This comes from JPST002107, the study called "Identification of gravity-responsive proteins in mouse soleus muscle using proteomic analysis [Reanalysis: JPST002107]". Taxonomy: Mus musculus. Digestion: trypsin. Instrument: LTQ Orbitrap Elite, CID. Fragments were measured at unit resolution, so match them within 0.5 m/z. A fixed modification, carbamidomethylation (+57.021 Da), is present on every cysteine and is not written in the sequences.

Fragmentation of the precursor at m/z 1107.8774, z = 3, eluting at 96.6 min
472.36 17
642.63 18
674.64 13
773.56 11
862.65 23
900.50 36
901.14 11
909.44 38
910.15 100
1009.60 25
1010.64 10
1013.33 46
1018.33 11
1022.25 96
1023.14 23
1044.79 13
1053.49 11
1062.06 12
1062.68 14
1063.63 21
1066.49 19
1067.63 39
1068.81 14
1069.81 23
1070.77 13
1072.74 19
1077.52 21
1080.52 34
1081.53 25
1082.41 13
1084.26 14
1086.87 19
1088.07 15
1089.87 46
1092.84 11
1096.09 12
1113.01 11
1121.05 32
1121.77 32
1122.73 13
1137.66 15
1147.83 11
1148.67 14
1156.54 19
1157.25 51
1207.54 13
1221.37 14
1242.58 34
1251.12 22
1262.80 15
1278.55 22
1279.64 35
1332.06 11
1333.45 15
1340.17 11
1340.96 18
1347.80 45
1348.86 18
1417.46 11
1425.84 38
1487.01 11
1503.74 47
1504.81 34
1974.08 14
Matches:
  LFSYM[Oxidation]YSTAPTPQ[Deamidated]PGTGGTPLAGFGYGLPISR: 35%
  LFSYM[Oxidation]YSTAPTPQPGTGGTPLAGFGYGLPISR as its M+1 isotope: 30%
The extra dalton could be deamidation or an isotope peak.
Marked peaks, taking the likeliest candidate:
472.36 17 y4
642.63 18 y6
674.64 13 y13++
773.56 11 none
862.65 23 y8
900.50 36 none
901.14 11 none
909.44 38 none
910.15 100 none
1009.60 25 y9 or b8
1010.64 10 none
1013.33 46 none
1018.33 11 none
1022.25 96 none
1023.14 23 none
1044.79 13 none
1053.49 11 none
1062.06 12 none
1062.68 14 b9-H2O
1063.63 21 none
1066.49 19 y10
1067.63 39 none
1068.81 14 none
1069.81 23 none
1070.77 13 none
1072.74 19 none
1077.52 21 none
1080.52 34 b9
1081.53 25 b9 isotope
1082.41 13 none
1084.26 14 b21-H2O++
1086.87 19 none
1088.07 15 none
1089.87 46 none
1092.84 11 none
1096.09 12 none
1113.01 11 none
1121.05 32 none
1121.77 32 y23++
1122.73 13 none
1137.66 15 y11
1147.83 11 none
1148.67 14 none
1156.54 19 none
1157.25 51 y24++ or b23++
1207.54 13 y25++
1221.37 14 none
1242.58 34 none
1251.12 22 none
1262.80 15 none
1278.55 22 b11
1279.64 35 none
1332.06 11 none
1333.45 15 none
1340.17 11 none
1340.96 18 b26++
1347.80 45 y13
1348.86 18 y13 isotope
1417.46 11 none
1425.84 38 b28++
1487.01 11 none
1503.74 47 none
1504.81 34 none
1974.08 14 none